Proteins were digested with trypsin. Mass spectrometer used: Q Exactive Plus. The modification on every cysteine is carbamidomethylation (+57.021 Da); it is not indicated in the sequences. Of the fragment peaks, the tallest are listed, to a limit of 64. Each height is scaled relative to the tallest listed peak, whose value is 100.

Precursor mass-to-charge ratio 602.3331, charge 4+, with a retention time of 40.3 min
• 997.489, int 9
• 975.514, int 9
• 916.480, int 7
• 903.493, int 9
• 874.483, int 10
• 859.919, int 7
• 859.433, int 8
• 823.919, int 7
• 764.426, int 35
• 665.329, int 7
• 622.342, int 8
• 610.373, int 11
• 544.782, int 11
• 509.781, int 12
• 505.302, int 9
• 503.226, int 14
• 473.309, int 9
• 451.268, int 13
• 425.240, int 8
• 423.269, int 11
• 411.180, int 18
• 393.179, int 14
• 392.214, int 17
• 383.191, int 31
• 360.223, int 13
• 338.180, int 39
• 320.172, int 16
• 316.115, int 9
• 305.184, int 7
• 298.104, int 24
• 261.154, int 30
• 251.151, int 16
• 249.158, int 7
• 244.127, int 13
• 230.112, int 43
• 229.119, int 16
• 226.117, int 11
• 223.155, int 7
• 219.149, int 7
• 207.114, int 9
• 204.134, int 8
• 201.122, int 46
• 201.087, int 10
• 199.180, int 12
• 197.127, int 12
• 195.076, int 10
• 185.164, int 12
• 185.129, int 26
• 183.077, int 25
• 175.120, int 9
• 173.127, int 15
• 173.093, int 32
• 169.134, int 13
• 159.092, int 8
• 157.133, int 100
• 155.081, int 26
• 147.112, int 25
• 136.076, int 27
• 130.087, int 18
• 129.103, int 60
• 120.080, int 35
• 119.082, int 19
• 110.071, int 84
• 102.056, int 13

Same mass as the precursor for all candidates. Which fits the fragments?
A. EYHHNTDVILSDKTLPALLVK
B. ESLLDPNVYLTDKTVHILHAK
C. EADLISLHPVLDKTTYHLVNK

C; EADLISLHPVLDKTTYHLVNK. Matched b and y ions stand at 1 for A, 1 for B and 11 for C.

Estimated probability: 0.99
Explained peaks:
- 102.056: a1
- 110.071: imm. H
- 129.103: y1-18
- 130.087: y1-17
- 136.076: imm. Y
- 147.112: y1
- 173.093: a2
- 183.077: b2-18
- 201.087: b2
- 244.127: y2-17
- 261.154: y2
- 298.104: b3-18
- 316.115: b3
- 320.172: internal SLH-18
- 338.180: internal SLH
- 360.223: y3
- 411.180: b4-18
- 425.240: internal PVLD
- 451.268: internal ISLH
- 473.309: y4
- 503.226: internal TTYH
- 610.373: y5
- 622.342: y16(3+)
- 764.426: y13(2+)
- 874.483: y7
- 975.514: y8